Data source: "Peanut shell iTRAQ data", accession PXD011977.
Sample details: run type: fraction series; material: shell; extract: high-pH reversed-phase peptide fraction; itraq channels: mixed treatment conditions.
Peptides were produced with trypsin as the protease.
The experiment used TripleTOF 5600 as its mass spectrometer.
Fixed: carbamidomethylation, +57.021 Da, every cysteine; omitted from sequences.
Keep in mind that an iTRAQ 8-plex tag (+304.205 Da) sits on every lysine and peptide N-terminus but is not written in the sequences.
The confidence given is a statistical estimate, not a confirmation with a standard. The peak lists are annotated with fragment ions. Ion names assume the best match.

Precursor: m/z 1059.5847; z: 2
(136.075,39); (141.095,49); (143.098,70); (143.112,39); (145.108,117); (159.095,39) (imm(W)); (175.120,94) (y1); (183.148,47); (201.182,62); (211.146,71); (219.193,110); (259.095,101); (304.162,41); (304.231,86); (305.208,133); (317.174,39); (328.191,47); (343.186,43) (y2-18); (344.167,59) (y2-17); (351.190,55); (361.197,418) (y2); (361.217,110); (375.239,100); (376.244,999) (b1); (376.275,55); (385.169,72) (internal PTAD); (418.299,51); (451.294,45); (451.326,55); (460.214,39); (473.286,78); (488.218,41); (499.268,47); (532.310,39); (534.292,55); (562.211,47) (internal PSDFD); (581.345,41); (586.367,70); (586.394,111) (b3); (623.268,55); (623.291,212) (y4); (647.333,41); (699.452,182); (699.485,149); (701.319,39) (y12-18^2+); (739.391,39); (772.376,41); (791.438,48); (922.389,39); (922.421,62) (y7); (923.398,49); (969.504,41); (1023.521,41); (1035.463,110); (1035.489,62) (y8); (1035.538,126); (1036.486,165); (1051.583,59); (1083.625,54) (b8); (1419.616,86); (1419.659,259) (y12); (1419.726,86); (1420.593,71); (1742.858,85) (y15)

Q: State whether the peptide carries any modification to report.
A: No, none.

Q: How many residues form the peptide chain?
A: Number of residues: 16.

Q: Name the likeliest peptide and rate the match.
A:
* APILPTADLPSDFDWR (prob. 0.99)

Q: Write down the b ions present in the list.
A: b1, b3 and b8.

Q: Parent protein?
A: Cysteine proteinase (Ahy_B03g068061, A0A445A8I2), residues 145 to 160; it is shared, with other genes numbering 1.

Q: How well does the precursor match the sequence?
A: The m/z calculates to 1059.5623, so the error is +21.2 ppm.